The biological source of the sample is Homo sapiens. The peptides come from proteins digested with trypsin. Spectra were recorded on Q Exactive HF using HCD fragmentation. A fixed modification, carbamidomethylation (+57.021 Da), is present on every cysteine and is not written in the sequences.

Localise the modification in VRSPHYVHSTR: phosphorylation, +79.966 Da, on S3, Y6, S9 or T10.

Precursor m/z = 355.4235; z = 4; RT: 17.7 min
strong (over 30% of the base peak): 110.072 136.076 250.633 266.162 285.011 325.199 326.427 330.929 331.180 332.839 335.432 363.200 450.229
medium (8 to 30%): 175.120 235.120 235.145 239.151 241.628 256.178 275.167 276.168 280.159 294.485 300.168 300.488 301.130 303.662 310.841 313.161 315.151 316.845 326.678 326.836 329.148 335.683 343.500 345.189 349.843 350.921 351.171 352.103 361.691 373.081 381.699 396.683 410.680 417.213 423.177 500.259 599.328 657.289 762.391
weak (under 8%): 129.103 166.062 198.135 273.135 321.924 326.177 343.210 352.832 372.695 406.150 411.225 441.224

The site is S3: VRS(ph)PHYVHSTR. The site that agrees with y8^3+ at 332.839, y6^2+ at 381.699 and y7^2+ at 450.229 is S3 and not Y6. What is seen for y8^3+ at 332.839, y3 at 363.200 and y7^2+ at 450.229 fits S3 and does not fit S9. y8^3+ at 332.839, y3 at 363.200 and y7^2+ at 450.229: consistent with S3, not with T10.

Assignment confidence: 0.99
Fragment assignments: 110.072: immonium H, 136.076: immonium Y, 175.120: y1, 235.120: PH internal, 239.151: b2-NH3, 241.628: y4-H2O^2+, 250.633: y4^2+, 256.178: b2, 273.135: HY-CO internal, 276.168: y2, 280.159: b5-H3PO4^2+, 300.168: y5^2+, 300.488: y7^3+, 301.130: HY internal, 325.199: b3-H3PO4, 329.148: b5^2+, 330.929: prec-H3PO4^4+, 331.180: prec-H3PO4^4+ iso1, 332.839: y8^3+, 345.189: y3-H2O, 350.921: prec-H2O^4+, 351.171: prec-NH3^4+, 352.832: b8^3+, 361.691: b6-H3PO4^2+, 363.200: y3, 372.695: y6-H2O^2+, 381.699: y6^2+, 406.150: b3-NH3, 410.680: b6^2+, 411.225: b7-H3PO4^2+, 423.177: b3, 441.224: y7-H2O^2+, 450.229: y7^2+, 500.259: y4, 599.328: y5, 657.289: b5, 762.391: y6